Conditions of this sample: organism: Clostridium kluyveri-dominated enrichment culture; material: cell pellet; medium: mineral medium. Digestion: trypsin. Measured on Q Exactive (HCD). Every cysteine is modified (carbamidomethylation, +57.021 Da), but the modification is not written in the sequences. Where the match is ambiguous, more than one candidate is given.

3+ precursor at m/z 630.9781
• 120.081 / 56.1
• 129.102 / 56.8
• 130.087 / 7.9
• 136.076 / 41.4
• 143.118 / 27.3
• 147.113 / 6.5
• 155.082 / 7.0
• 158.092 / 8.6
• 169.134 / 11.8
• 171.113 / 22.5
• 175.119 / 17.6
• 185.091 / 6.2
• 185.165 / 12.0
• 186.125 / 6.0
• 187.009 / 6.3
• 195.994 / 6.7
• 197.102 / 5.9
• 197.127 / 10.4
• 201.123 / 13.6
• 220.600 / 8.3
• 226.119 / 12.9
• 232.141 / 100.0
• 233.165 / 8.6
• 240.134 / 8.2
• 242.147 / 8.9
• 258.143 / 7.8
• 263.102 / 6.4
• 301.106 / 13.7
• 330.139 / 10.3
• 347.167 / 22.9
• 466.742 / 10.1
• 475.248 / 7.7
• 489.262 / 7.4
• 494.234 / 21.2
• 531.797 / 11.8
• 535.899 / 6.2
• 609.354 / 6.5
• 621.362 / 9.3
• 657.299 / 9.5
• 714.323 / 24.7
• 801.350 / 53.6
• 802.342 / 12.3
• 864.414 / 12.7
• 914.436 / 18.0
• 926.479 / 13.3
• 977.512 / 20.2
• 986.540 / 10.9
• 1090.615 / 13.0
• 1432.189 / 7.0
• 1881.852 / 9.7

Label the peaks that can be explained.
175.119  y1 +R
232.141  y2 +G
347.167  y3 +N(deam)
494.234  y4 +F
657.299  y5 +Y
714.323  y6 +G
801.350  y7 +S
914.436  y8 +L
258.143  b2 +KE
864.414  b7
158.092  y1-NH3
330.139  y3-NH3
240.134  b2-H2O
201.123  int(LS)
263.102  int(FD)
120.081  imm(F)
136.076  imm(Y)

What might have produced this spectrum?
#1 KETDKFDILSGYFN(deam)GR	0.99